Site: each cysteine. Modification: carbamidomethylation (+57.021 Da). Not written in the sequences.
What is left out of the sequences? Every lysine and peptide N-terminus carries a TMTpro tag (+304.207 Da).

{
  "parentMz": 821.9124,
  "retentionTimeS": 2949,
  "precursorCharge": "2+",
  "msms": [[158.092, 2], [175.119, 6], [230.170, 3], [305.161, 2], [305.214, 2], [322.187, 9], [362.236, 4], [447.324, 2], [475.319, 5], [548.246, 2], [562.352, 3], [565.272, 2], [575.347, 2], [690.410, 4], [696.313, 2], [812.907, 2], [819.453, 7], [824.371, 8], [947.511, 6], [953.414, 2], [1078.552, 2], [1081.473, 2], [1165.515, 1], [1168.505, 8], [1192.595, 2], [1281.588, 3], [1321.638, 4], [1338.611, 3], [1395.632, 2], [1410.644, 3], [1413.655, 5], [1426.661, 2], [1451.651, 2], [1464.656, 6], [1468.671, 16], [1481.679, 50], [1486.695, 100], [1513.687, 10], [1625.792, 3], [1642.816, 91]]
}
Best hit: GISQEQMNEFR
Match confidence: 99%
Chemical formula: C63[13C]7H112N18[15N]2O23S
Cleavages seen: 10 of 10
Organism: Rattus norvegicus
Measured neutral mass: 1641.810 Da
Residues the ladder does not order: none
Peak annotations: 175.12 y1+ | 322.19 y2+ | 565.27 y4+ | 696.31 y5+ | 824.37 y6+ | 953.41 y7+ | 1081.47 y8+ | 1168.51 y9+ | 1281.59 y10+ | 362.24 b1+ | 475.32 b2+ | 562.35 b3+ | 690.41 b4+ | 819.45 b5+ | 947.51 b6+ | 1078.55 b7+ | 1192.60 b8+ | 1321.64 b9+ | 158.09 y1-NH3+ | 305.16 y2-NH3+ | 548.25 y4-NH3+ | 447.32 a2+ | 812.91 parent-H2O++ | 1642.82 parent+ | 305.21 whole tag

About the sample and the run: The sample was prepared from Rattus norvegicus. Sample details: material: hippocampus; time: young adult (8 weeks old at start); tmt mix: ethanol gavage and water gavage rats; fraction: 16. enzyme=trypsin. Mass spectrometer used: Q Exactive HF.